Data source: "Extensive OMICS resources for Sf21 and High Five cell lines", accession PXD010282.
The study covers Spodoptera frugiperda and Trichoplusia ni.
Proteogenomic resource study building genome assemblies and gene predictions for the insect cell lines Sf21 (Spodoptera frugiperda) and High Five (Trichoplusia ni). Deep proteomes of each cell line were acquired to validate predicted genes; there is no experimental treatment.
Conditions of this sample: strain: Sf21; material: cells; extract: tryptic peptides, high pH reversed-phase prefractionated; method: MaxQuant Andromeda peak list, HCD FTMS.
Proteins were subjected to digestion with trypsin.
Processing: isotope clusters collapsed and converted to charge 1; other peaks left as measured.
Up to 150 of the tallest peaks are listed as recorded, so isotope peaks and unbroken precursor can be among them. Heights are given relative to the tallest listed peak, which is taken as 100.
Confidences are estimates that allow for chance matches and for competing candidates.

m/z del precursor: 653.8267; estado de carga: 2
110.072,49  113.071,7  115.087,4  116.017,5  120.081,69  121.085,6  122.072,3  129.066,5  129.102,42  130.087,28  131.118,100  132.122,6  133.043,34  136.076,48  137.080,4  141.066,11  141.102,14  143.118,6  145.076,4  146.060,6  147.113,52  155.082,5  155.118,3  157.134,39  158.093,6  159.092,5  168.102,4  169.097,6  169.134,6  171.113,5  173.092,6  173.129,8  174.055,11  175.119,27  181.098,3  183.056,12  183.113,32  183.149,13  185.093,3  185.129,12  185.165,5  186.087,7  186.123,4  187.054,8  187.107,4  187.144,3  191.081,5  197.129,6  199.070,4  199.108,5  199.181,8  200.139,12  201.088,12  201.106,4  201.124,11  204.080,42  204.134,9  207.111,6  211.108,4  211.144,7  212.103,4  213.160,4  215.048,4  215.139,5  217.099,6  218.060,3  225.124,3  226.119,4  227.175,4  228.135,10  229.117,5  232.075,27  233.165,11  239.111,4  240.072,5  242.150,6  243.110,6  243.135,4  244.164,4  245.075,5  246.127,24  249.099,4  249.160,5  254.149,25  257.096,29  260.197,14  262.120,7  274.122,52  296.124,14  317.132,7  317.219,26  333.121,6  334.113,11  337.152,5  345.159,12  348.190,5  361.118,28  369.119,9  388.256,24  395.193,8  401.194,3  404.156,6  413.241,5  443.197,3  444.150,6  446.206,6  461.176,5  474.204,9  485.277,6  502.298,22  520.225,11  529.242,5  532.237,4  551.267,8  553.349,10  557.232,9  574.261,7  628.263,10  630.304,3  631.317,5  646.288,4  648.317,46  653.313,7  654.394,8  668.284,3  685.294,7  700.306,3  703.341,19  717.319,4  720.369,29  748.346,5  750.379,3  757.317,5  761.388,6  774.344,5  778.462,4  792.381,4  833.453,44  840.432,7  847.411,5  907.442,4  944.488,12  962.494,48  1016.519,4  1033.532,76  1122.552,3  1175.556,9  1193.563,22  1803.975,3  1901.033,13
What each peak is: y(9) = 1033.532; b(2) = 274.122; y(1) = 147.113; y(8) = 962.494; y(7) = 833.453; y(1)-H2O = 129.102; Imm-C(cam) = 133.043; y(6) = 720.369; C[+57.0215]AE internal = 361.118; y(1)-NH3 = 130.087; y(3) = 317.219; a(2) = 246.127; y(4) = 388.256; y(10) = 1193.563; y(5) = 502.298; y(6)-NH3 = 703.341; y(2) = 260.197; b(3) = 345.159; y(8)-H2O = 944.488; b(4) = 474.204; y(10)-H2O = 1175.556; a(4) = 446.206; NAG internal = 243.110; AGI internal = 242.150; y(5)-NH3 = 485.277; W[+31.9898]NA internal = 404.156; W[+31.9898]NAG internal = 461.176; Imm-W = 159.092; AELW[+31.9898] internal = 532.237
Possible identities:
#1 IC[+57.0215]AELW[+31.9898]NAGIK 90%
Chemical formula: C57H91N15O18S | Bond coverage: 10 of 10 | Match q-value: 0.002 | Observed mass: 1305.639 Da | Stretches of unproven order: none